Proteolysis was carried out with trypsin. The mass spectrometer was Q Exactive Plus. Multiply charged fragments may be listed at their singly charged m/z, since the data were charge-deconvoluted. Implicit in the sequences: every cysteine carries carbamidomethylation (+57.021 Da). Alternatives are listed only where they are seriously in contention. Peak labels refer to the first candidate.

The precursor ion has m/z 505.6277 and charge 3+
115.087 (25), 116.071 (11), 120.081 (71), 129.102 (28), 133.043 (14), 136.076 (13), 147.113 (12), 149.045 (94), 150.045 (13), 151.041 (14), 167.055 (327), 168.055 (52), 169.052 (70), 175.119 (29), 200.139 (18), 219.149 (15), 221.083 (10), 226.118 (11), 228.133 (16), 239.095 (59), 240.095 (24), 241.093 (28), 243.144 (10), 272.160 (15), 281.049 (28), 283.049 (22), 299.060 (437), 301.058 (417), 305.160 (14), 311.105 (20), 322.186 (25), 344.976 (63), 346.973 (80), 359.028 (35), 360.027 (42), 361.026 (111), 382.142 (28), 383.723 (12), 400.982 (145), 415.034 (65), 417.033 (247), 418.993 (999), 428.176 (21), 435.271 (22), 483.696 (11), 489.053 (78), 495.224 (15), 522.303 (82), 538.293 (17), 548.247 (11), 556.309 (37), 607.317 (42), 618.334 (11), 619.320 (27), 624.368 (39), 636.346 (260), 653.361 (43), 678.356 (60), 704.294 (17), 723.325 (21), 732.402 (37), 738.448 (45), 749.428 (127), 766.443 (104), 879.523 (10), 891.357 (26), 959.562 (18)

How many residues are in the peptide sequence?
It contains 13 residues.

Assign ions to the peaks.
636.346 y5, 749.428 y6, 766.443 b7, 522.303 y4, 120.081 imm F, 738.448 a7, 653.361 b6, 732.402 y6-NH3, 556.309 b5, 175.119 y1, 619.320 y5-NH3, 322.186 y2, 435.271 y3, 959.562 y8, 538.293 b5-H2O, 305.160 y2-NH3, 383.723 b7²⁺, 618.334 y5-H2O, 879.523 b8

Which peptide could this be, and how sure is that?
VNKVDPLLNSLFR (0.99)

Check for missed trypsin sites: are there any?
The sequence shows 1: after K3.

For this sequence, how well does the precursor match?
The theoretical m/z is 505.6278, which gives an error of -0.3 ppm.